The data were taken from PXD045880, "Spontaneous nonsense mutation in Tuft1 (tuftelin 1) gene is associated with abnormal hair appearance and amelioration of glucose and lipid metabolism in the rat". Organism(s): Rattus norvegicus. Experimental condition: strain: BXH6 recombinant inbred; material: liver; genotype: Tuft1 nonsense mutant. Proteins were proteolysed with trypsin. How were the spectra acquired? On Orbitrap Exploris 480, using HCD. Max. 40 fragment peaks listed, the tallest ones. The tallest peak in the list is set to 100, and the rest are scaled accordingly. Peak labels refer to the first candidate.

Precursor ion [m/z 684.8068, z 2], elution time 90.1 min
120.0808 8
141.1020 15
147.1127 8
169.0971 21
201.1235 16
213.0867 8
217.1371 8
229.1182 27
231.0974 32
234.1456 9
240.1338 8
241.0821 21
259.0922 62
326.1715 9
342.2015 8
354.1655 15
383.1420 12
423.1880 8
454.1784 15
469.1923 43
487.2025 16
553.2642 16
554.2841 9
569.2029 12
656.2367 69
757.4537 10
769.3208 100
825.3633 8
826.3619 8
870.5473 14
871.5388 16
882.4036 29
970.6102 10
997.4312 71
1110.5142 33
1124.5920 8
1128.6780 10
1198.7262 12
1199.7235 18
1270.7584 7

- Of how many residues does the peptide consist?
  12 residues.

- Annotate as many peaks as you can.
  147.1127: y1+
234.1456: y2+
383.1420: y3+
454.1784: y4+
569.2029: y5+
656.2367: y6+
769.3208: y7+
882.4036: y8+
997.4312: y9+
1110.5142: y10+
259.0922: b2+
487.2025: b4+
241.0821: b2-H2O+
354.1655: b3-H2O+
469.1923: b4-H2O+
231.0974: a2+
201.1235: int(LS)
229.1182: int(ID)
342.2015: int(IDI)

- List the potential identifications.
  EEIDILSDAC[+45.9877]SK, 99%

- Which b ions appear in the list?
  b2 and b4.